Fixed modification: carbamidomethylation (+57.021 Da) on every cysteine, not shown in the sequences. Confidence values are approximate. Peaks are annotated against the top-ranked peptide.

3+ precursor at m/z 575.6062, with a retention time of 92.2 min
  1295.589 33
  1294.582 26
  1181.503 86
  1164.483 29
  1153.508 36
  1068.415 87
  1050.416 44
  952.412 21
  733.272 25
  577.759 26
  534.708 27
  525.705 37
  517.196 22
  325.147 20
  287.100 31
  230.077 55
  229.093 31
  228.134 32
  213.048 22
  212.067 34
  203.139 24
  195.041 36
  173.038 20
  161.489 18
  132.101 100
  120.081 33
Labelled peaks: y1 (132.101), b10 (1068.415), b11 (1181.503), b2 (230.077), b10-18 (1050.416), b10-18^2+ (525.705), a11 (1153.508), b2-18 (212.067), immonium F (120.081), b12 13C (1295.589), internal-LN (228.134), b3 (287.100), internal-NN (229.093), b11-17 (1164.483), b10^2+ (534.708), b12 (1294.582), b6-17 (733.272), y2 (203.139), b2-17 (213.048)
Likeliest peptide: DNGCFRSSGSLLNNAI
Confidence in the match: 0.90
Modified residues: only the fixed ones; Monoisotopic mass: 1723.7948 Da; Precursor mass error: +1.2 ppm; Backbone bonds with an ion: 7 of 15; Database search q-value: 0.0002; Neutral mass: 1723.797 Da; Peptide ends: one end was not made by the enzyme; Residues the ladder does not order: D1-N2, C4-S10

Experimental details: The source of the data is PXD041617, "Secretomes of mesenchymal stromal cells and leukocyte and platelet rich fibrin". Sample from Homo sapiens. Conditions of this sample: material: L-PRF conditioned medium; extract: conditioned medium, 3 kDa ultrafiltration. The peptides come from proteins digested with trypsin. Data were collected with HCD fragmentation on LTQ Orbitrap Elite.